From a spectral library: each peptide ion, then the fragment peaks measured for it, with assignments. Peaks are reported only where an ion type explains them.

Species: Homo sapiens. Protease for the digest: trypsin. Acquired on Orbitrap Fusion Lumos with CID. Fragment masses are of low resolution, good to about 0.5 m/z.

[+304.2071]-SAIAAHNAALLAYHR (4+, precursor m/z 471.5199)
{312.25, 9} "y2"
{330.39, 12} "y5²⁺"
{436.77, 12} "y12³⁺"
{463.10, 35} "b2"
{475.16, 10} "y3"
{476.30, 4} "y3 13C"
{546.31, 36} "y4"
{547.35, 7} "y4 13C"
{556.47, 66} "b9²⁺"
{583.20, 8} "y10²⁺"
{613.08, 100} "b10²⁺"
{647.48, 5} "b4"
{654.51, 13} "y12²⁺"
{659.42, 8} "y5"
{669.57, 41} "b11²⁺"
{704.87, 9} "b12²⁺"
{786.35, 12} "b13²⁺"
Match confidence: 99%

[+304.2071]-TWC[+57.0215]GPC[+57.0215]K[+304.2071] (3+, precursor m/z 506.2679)
{354.91, 100} "y3²⁺"
{376.86, 11} "b3²⁺"
{383.36, 94} "y4²⁺"
{396.31, 15} "b4-H2O²⁺"
{405.42, 6} "b4²⁺"
{451.40, 20} "y1"
{452.48, 3} "y1 13C"
{453.88, 10} "b5²⁺"
{463.30, 23} "y5²⁺"
{500.26, 21} "prec-H2O³⁺"
{533.90, 13} "b6²⁺"
{592.46, 12} "b2"
{611.42, 7} "y2"
{612.38, 1} "y2 13C"
{708.37, 13} "y3"
{709.42, 2} "y3 13C"
{752.32, 36} "b3"
{753.51, 6} "b3 13C"
{765.41, 10} "y4"
{766.51, 2} "y4 13C"
{791.45, 9} "b4-H2O"
{809.38, 43} "b4"
{810.46, 6} "b4 13C"
Match confidence: 99%

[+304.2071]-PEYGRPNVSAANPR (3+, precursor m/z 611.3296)
{272.28, 8} "y2"
{454.37, 58} "b5²⁺ or y9-H2O²⁺"
{463.32, 11} "y9²⁺"
{531.35, 44} "b2"
{532.49, 5} "b2 13C"
{605.48, 34} "prec-H2O³⁺"
{615.40, 7} "y6"
{651.44, 100} "y12²⁺"
{652.89, 5} "b9²⁺"
{694.27, 7} "b3"
{723.94, 19} "b11²⁺"
{751.36, 8} "b4"
{752.22, 2} "b4 13C"
{781.02, 93} "b12²⁺"
{828.49, 6} "y8"
{925.45, 44} "y9"
{926.42, 12} "y9 13C"
Match confidence: 99%

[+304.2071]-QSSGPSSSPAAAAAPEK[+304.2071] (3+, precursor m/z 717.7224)
{339.34, 6} "y3²⁺"
{374.87, 2} "y4²⁺"
{451.42, 3} "y1"
{631.52, 7} "b11²⁺"
{664.46, 2} "b4"
{667.12, 18} "b12²⁺"
{677.48, 72} "y3"
{678.49, 15} "y3 13C"
{702.63, 50} "b13²⁺"
{738.23, 100} "b14²⁺"
{748.48, 8} "y4"
{749.52, 3} "y4 13C"
{819.55, 3} "y5"
{848.51, 1} "b6"
{935.45, 2} "b7"
{936.54, 1} "b7 13C"
{1022.57, 2} "b8"
{1474.81, 2} "b14"
{1475.84, 1} "b14 13C"
Match confidence: 99%